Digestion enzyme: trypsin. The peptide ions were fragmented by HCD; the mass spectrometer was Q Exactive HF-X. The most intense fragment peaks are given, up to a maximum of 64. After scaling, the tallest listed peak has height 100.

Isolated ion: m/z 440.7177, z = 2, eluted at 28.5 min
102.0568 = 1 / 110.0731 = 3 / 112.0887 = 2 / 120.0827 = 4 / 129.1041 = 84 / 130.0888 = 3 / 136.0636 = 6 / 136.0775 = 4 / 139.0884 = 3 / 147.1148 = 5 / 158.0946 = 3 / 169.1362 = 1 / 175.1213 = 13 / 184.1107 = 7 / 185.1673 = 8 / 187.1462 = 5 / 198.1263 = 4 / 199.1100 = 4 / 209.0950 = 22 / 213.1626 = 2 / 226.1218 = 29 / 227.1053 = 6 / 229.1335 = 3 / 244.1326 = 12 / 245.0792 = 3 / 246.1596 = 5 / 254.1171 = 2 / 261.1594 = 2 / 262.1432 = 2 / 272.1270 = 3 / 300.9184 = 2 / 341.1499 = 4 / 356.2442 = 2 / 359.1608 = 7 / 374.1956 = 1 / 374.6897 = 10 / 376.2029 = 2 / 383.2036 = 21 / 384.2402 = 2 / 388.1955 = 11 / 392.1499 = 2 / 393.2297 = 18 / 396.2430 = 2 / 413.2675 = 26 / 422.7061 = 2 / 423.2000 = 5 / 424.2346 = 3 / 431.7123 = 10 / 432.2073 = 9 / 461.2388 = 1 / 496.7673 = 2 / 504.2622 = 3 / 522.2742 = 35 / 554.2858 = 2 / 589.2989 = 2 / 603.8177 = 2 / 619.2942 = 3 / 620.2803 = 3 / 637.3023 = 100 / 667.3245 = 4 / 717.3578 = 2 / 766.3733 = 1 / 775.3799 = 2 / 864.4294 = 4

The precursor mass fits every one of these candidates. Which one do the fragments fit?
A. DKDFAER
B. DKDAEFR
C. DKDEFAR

(C)
The b and y ion matches total 6 for A, 6 for B and 8 for C.

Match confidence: near certain, 99%
Fragment annotation: 175.1213 y1, 246.1596 y2, 393.2297 y3, 522.2742 y4, 637.3023 y5, 383.2036 y6^2+, 244.1326 b2, 359.1608 b3, 158.0946 y1-17, 229.1335 y2-17, 376.2029 y3-17, 504.2622 y4-18, 619.2942 y5-18, 620.2803 y5-17, 374.1956 y6-18^2+, 374.6897 y6-17^2+, 226.1218 b2-18, 227.1053 b2-17, 341.1499 b3-18, 431.7123 prec-18^2+, 432.2073 prec-17^2+, 245.0792 internal-DE, 392.1499 internal-DEF, 102.0568 E immonium, 112.0887 R-17 immonium, 120.0827 F immonium